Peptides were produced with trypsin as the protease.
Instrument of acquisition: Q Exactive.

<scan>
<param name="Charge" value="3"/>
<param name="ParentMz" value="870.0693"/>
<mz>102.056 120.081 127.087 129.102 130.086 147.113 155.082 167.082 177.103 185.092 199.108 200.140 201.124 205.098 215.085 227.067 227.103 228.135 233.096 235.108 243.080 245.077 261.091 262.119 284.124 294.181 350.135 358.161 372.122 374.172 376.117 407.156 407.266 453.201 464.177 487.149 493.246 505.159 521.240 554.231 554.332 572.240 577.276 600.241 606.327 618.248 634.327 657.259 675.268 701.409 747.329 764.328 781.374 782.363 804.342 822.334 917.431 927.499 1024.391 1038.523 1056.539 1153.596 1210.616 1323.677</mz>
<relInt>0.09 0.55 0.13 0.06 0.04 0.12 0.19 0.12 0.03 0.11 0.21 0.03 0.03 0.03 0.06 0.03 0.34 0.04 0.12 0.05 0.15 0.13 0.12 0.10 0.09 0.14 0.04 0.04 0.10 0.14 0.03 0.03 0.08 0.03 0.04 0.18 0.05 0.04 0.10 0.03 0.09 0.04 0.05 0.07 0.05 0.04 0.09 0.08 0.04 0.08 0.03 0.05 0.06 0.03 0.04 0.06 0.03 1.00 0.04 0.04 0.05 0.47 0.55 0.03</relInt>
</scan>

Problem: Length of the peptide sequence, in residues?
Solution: Peptide length = 22 residues.

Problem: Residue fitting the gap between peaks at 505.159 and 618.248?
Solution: Gap: 113.089 | Match: leucine or isoleucine (L/I) | Residue mass: 113.084

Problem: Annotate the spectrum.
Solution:
* 927.499 = y7
* 120.081 = Imm-F
* 1210.616 = y10
* 1153.596 = y9
* 227.103 = internal PE
* 199.108 = internal PE-CO
* 155.082 = internal GP
* 487.149 = b4-H2O
* 243.080 = b2-H2O
* 374.172 = internal PEF
* 294.181 = y2
* 245.077 = internal ED
* 127.087 = internal GP-CO
* 233.096 = a2
* 261.091 = b2
* 147.113 = y1
* 262.119 = internal FN
* 521.240 = internal PEFF
* 372.122 = b3-H2O
* 554.332 = y4
* 284.124 = internal GPE
* 102.056 = a1
* 634.327 = internal PEFFL
* 701.409 = y5
* 657.259 = b6-H2O
* 407.266 = y3
* 600.241 = b5-H2O
* 822.334 = b7
* 129.102 = y1-H2O
* 235.108 = internal FS
* 1056.539 = y8
* 1038.523 = y8-H2O
* 618.248 = b5
* 350.135 = internal FSD
* 464.177 = internal SDFN
* 130.086 = y1-NH3
* 1024.391 = b9
* 228.135 = internal NL
* 505.159 = b4
* 675.268 = b6
* 358.161 = internal EDL
* 205.098 = internal GF
* 227.067 = internal ED-H2O
* 376.117 = internal MED
* 177.103 = internal GF-CO
* 407.156 = internal GFSD
* 453.201 = internal PEPE
* 200.140 = internal NL-CO

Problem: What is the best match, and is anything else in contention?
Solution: EMEDLGFSDFNLGPEPEFFLFK
Reliability: 99%

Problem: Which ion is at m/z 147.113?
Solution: For m/z 147.113, the assignment is y1: the last residue (K), charge 1+.